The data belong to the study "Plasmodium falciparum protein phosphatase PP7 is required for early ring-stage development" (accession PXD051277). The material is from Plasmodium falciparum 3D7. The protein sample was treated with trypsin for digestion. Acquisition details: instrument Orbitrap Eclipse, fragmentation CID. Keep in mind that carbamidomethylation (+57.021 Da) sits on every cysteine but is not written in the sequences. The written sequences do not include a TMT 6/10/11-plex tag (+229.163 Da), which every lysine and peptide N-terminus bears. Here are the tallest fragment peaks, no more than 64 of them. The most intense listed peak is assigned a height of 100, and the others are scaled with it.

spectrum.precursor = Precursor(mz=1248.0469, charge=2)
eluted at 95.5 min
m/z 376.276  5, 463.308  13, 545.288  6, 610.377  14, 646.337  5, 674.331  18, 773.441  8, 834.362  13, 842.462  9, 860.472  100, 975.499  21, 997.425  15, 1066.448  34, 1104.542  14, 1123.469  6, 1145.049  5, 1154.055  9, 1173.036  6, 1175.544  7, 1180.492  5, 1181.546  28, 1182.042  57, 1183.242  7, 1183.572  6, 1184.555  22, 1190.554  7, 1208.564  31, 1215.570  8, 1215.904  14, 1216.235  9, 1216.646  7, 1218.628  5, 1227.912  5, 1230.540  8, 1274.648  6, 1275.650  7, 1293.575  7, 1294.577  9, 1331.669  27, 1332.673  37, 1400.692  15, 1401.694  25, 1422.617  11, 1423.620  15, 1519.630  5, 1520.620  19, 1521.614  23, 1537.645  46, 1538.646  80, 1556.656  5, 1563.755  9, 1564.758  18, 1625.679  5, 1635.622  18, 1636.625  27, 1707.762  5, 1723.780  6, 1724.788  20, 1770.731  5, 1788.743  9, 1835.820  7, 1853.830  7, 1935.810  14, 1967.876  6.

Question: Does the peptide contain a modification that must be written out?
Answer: Modified: yes (phosphorylation on S7).

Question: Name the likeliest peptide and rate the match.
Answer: NSNECYS(+79.97)GGIEDSYFSK
Certainty: 99%

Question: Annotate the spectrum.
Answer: 376.276 [y1], 463.308 [y2], 545.288 [b3], 610.377 [y3], 646.337 [a4], 674.331 [b4], 773.441 [y4], 834.362 [b5], 842.462 [y5-H2O], 860.472 [y5], 975.499 [y6], 997.425 [b6], 1066.448 [b7-H3PO4], 1104.542 [y7], 1123.469 [b8-H3PO4], 1180.492 [b9-H3PO4], 1274.648 [y9], 1275.650 [y9 13C], 1293.575 [b10-H3PO4], 1294.577 [b10-H3PO4 13C], 1331.669 [y10], 1332.673 [y10 13C], 1400.692 [y11-H3PO4], 1401.694 [y11-H3PO4 13C], 1422.617 [b11-H3PO4], 1423.620 [b11-H3PO4 13C], 1537.645 [b12-H3PO4], 1538.646 [b12-H3PO4 13C], 1563.755 [y12-H3PO4], 1635.622 [b12], 1636.625 [b12 13C], 1723.780 [y13-H3PO4]

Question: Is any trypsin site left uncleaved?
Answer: None were missed.

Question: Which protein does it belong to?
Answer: Ubiquitin-like protein, putative (PF3D7_0922100, Q8I2T2), residues 709 to 725.